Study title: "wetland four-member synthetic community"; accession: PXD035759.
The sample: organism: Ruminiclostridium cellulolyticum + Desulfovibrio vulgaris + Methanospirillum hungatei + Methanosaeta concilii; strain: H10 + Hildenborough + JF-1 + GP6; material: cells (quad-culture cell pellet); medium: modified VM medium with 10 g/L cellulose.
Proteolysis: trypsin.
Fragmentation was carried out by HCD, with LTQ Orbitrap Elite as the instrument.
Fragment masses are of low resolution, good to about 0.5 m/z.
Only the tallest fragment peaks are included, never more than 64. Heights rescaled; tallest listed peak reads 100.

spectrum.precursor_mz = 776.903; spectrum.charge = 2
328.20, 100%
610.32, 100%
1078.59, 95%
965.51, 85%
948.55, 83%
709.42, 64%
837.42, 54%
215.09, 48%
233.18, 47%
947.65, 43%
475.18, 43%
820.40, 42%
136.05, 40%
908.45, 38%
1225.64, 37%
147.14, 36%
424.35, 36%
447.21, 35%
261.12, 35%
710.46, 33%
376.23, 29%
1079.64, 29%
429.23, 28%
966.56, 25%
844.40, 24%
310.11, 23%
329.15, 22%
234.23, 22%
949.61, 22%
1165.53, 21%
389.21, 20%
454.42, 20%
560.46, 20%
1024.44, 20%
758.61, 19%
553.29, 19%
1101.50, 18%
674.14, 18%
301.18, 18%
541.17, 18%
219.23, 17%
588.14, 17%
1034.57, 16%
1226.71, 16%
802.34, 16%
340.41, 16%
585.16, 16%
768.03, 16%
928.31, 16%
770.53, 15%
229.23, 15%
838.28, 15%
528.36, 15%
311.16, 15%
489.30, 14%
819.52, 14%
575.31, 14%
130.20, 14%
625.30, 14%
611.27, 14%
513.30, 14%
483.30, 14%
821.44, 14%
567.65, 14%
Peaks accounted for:
ion	m/z
y1 +K	147.14
y3 +NY	424.35
y4 +E	553.29
y5 +G	610.32
y6 +V	709.42
y7 +Q	837.42
y8 +Q	965.51
y8++	483.30
y9 +I	1078.59
y10 +F	1225.64
b2 +VD	215.09
b3 +L	328.20
b4 +F	475.18
b7 +IQQ	844.40
y1-NH3	130.20
a5	560.46
y2 or b3-H2O	310.11
precursor-H2O++	768.03
immonium Y	136.05
y5 isotope	611.27
y6 isotope	710.46
y7 isotope	838.28
y8 isotope	966.56
y9 isotope	1079.64
y10 isotope	1226.71
Rank 1: VDLFIQQVGENYK
Conf.: 99%
Lower-ranked matches: none close
PTMs: none | Chemical formula: C71H109N17O22 | Calculated monoisotopic mass: 1551.7933 Da | Intensity explained: 53% | Bonds covered: 10 of 12 | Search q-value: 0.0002 | Source protein: Galactokinase (galK, B8I0X2) | Position in protein: 362-374 | Taxon: Ruminiclostridium cellulolyticum | Stretches of unproven order: V1-D2, N11-Y12